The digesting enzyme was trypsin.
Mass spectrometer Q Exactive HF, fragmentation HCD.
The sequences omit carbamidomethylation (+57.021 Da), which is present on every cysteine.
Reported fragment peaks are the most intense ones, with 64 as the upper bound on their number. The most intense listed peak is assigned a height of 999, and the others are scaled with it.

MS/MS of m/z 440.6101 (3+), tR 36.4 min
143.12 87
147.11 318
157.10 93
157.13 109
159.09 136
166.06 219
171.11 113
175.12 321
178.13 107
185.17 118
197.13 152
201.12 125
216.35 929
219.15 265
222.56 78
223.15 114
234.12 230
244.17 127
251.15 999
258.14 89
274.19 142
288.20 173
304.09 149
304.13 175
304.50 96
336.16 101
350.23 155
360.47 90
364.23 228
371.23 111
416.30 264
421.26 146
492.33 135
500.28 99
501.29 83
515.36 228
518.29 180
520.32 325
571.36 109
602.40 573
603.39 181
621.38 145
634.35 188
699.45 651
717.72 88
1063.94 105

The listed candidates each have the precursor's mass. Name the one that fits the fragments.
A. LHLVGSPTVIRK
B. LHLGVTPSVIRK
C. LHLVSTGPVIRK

B. Matching b and y ions: 6 for A, 11 for B and 5 for C.

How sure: confident
Identified fragments:
LG-CO internal 143.12
y1 147.11
GV internal 157.10
LG internal 171.11
VT internal 201.12
a2 223.15
b2 251.15
GVT internal 258.14
y6++ 350.23
b3 364.23
LGVT internal 371.23
y3 416.30
b4 421.26
a5 492.33
y4 515.36
b5 520.32
y5 602.40
b6 621.38
y6 699.45